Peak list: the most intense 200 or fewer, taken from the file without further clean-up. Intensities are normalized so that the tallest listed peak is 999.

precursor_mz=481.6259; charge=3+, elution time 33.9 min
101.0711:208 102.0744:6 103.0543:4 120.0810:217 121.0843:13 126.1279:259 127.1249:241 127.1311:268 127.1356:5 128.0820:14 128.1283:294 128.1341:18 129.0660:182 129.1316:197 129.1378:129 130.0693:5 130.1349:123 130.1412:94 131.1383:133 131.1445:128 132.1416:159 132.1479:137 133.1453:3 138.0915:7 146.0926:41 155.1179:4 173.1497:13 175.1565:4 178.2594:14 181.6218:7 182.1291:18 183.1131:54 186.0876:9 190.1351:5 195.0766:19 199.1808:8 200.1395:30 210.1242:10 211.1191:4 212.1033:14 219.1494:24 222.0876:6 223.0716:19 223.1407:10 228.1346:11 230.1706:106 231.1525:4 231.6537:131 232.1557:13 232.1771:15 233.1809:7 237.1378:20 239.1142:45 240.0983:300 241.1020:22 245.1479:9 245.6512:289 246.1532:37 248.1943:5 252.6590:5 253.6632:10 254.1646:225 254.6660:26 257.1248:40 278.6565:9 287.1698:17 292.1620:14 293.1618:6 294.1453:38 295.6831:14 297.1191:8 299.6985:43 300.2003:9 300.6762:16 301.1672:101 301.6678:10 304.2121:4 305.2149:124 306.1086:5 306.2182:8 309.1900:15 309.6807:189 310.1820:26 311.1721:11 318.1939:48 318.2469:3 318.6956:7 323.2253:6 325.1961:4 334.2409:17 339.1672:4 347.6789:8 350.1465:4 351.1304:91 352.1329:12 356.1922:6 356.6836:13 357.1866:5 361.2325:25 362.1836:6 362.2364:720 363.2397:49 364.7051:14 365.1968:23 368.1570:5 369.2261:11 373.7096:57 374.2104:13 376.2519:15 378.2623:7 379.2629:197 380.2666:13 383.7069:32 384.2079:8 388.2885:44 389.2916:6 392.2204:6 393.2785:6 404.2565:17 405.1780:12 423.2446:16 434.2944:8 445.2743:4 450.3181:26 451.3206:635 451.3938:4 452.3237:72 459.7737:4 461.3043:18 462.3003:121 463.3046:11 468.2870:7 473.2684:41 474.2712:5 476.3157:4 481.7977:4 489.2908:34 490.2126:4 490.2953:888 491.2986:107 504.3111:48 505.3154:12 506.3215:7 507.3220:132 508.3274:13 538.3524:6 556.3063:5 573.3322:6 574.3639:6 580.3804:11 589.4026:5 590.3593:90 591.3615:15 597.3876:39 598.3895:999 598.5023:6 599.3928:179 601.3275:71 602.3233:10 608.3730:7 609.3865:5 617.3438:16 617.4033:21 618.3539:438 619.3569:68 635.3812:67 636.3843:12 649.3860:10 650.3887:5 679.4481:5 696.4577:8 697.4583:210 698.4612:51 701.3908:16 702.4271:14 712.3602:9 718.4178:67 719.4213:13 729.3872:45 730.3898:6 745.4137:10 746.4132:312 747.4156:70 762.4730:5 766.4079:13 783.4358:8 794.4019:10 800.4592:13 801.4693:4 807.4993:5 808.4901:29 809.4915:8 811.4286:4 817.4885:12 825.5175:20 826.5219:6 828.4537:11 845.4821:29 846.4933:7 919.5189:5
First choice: [+304.2071]-GQQQVFK[+304.2071] (very high)
Molecular formula: C53[13C]14H109N13[15N]4O17 | Calculated monoisotopic mass: 1441.8538 Da | Precursor mass error: +1.4 ppm | Intensity explained: 69% | Cleavages seen: 6 of 6 | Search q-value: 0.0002 | Protein match: Trifunctional enzyme subunit alpha, mitochondrial (Hadha, Q8BMS1) | Organism: Mus musculus
Assigned peaks: y2 = 598.39 | b2 = 490.30 | b1 = 362.24 | y1 = 451.32 | b3 = 618.35 | b4 = 746.41 | reporter = 128.13 | reporter = 127.13 | reporter = 126.13 | reporter = 127.12 | Imm-F = 120.08 | y3 = 697.46 | Imm-Q = 101.07 | reporter = 129.13 | y2 isotope = 599.39 | reporter = 132.14 | reporter = 132.15 | reporter = 131.14 | reporter = 129.14 | reporter = 131.14 | intact tag = 305.21 | reporter = 130.13 | a2 = 462.30 | b2 isotope = 491.30 | reporter = 130.14 | a3 = 590.36 | y1 isotope = 452.32 | b3-NH3 = 601.33 | b4 isotope = 747.42 | b3 isotope = 619.36 | a4 = 718.42 | y3 isotope = 698.46 | b1 isotope = 363.24 | b4-NH3 = 729.39 | y2++ = 299.70 | b2-NH3 = 473.27 | internal QQ = 257.12 | internal QV-CO = 200.14 | y4-NH3 = 808.49 | b5 = 845.48 | y4 = 825.52 | reporter = 128.13 | a1 = 334.24 | a3 isotope = 591.36 | a4 isotope = 719.42 | Imm-F isotope = 121.08 | a5 = 817.49 | y2-H2O = 580.38 | a2 isotope = 463.30 | internal QV = 228.13 | b5-NH3 = 828.45 | y2++ isotope = 300.20 | intact tag isotope = 306.22 | y4-NH3 isotope = 809.49 | y1-NH3 = 434.29 | internal QQV = 356.19 | b4-NH3 isotope = 730.39 | y4 isotope = 826.52 | Imm-Q isotope = 102.07 | y3-H2O = 679.45 | b2-NH3 isotope = 474.27 | reporter = 127.14 | reporter = 133.15

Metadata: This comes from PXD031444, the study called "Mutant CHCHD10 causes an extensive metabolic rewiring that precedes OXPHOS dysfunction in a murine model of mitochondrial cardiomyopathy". The analysed material came from Mus musculus. Recorded for this sample: material: heart. Cleavage enzyme: trypsin. Measured on Orbitrap Fusion Lumos (HCD).